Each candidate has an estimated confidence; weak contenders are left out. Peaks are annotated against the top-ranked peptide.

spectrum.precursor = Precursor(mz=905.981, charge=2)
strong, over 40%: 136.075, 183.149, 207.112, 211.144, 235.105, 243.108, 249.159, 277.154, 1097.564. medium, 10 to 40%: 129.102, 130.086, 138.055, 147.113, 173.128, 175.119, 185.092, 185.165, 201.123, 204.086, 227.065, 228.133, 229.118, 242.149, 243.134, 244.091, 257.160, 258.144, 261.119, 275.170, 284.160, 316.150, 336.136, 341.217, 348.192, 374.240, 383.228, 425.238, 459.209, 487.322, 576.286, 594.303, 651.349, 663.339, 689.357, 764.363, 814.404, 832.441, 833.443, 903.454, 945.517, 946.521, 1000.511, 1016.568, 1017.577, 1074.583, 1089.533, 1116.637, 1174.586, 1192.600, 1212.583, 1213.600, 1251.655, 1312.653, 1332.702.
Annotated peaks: 261.12 -> y2, 277.15 -> b2, 1251.66 -> b11, 243.11 -> y2-H2O, 244.09 -> y2-NH3, 594.30 -> b5-H2O, 1332.70 -> b12-H2O, 249.16 -> a2, 284.16 -> internal-PSV, 316.15 -> internal-SLD, 383.23 -> internal-PSVV, 136.08 -> imm Y
Match: YIFTSLDKPSVVSLQN
Match confidence: about even, 60%
Competing matches: something else (about even, 40%)

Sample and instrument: Sample from Mus musculus. Sample conditions: material: whole brain; genotype: wild type (Grb2 fl/fl control). Enzymatic digestion was performed using trypsin. Fragmentation: HCD; instrument: Q Exactive Plus.